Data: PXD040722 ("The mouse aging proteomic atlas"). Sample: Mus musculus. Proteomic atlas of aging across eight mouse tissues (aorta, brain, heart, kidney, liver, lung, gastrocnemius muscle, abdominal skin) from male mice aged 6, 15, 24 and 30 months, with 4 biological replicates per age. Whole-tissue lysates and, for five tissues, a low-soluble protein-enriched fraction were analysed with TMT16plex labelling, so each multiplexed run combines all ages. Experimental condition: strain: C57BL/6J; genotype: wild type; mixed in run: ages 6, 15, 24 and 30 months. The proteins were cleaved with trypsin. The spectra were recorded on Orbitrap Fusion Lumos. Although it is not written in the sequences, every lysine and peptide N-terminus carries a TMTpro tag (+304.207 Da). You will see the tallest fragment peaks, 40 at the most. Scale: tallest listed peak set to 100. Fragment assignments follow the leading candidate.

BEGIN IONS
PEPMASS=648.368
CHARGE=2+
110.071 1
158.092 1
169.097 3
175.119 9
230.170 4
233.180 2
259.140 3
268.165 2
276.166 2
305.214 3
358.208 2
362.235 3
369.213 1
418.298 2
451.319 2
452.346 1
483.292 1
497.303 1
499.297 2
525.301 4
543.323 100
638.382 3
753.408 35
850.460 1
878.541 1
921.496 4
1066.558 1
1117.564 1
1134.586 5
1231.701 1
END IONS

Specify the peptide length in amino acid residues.
Number of residues: 9.

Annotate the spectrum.
175.119: y1 +R; 276.166: y2 +T; 543.323: y5 +PAV; 362.235: b1 +G; 525.301: b2 +Y; 638.382: b3 +L; 753.408: b4 +D; 850.460: b5 +P; 921.496: b6 +A; 158.092: y1-NH3; 259.140: y2-NH3; 358.208: y3-NH3; 497.303: a2; 169.097: int. PA; 268.165: int. PAV; 369.213: int. PAVT; 305.214: whole tag

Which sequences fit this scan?
GYLDPAVTR (very high)